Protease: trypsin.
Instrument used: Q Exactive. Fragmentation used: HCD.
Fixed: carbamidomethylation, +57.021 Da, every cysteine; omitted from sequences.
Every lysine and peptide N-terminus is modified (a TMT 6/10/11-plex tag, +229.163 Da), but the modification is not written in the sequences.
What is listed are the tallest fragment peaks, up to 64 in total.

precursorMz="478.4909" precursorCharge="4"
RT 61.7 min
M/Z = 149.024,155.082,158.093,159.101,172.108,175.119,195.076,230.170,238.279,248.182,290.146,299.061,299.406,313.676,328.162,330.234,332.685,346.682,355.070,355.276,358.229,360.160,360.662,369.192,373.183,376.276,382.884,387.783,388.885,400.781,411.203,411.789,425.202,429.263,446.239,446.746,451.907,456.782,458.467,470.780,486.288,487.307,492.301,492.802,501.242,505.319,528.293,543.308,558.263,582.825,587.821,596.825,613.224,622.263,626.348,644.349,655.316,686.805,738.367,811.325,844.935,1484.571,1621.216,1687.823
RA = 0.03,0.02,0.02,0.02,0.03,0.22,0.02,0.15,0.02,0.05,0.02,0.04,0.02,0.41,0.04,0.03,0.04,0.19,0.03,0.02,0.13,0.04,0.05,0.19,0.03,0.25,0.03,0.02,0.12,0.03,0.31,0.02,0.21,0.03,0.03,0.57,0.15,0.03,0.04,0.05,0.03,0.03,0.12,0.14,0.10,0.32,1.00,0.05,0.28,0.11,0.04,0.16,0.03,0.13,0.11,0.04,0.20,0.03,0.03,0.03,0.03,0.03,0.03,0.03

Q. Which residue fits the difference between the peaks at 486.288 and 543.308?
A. Here the gap is 57.020, a match for glycine (G) with its residue mass of 57.021.

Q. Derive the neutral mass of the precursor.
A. Subtract 1.00728 from the m/z and multiply the result by 4: 1909.934 Da.

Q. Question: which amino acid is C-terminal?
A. R = arginine.

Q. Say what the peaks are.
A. 175.12 (y1+), 290.15 (y2+), 622.26 (y5+), 360.16 (y6++), 358.23 (b1+), 486.29 (b2+), 543.31 (b3+), 470.78 (b6++), 528.29 (b7++), 596.83 (b8++), 158.09 (y1-NH3+), 373.18 (y3-CH4SO+), 501.24 (y4-CH4SO+), 558.26 (y5-CH4SO+), 655.32 (y6-CH4SO+), 328.16 (y6-CH4SO++), 587.82 (b8-H2O++), 330.23 (a1+), 230.17 (tag ion)

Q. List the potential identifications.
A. QQGLRQDHPGQM(ox)DR
Match confidence: 0.99

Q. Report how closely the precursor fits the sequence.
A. The error is -1.8 ppm relative to the theoretical m/z of 478.4918.